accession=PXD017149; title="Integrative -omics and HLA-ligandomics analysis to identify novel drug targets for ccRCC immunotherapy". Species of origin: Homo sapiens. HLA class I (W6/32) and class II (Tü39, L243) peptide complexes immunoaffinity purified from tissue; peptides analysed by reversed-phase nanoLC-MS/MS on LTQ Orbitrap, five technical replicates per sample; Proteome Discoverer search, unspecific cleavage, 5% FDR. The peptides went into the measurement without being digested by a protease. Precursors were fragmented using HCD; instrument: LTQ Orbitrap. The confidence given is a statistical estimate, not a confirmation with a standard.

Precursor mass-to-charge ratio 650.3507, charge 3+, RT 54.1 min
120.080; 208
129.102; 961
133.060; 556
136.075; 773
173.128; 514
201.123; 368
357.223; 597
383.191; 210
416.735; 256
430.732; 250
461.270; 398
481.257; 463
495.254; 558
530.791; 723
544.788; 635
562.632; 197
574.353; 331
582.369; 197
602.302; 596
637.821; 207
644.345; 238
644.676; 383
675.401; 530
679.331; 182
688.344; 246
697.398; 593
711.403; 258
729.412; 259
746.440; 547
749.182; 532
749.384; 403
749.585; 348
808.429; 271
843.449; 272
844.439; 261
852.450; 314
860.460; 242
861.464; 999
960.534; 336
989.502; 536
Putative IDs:
1. SLRPKDYEVDATLKSLN, 99%
Mods: none; Monoisotopic mass: 1948.0266 Da; Matched intensity: 68%; Bond coverage: 13 of 16; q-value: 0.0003; Organism: Homo sapiens; Precursor neutral mass: 1948.030 Da; Residues whose order the peaks leave open: S1-L2, P4-K5, K14-S15
Assignments: {"y1": 133.06, "immonium Y": 136.08, "a2": 173.13, "b2": 201.12, "b3": 357.22, "b7^2+": 430.73, "y4": 461.27, "b8^2+": 495.25, "b9^2+": 544.79, "y5": 574.35, "b5": 582.37, "b10^2+": 602.30, "b11^2+": 637.82, "parent-H2O^3+": 644.35, "parent-NH3^3+": 644.68, "y6": 675.40, "b12^2+": 688.34, "b6": 697.40, "y7-NH3": 729.41, "y7": 746.44, "y8-NH3": 844.44, "b15^2+": 852.45, "b7": 860.46, "y8": 861.46, "y9": 960.53, "b8": 989.50}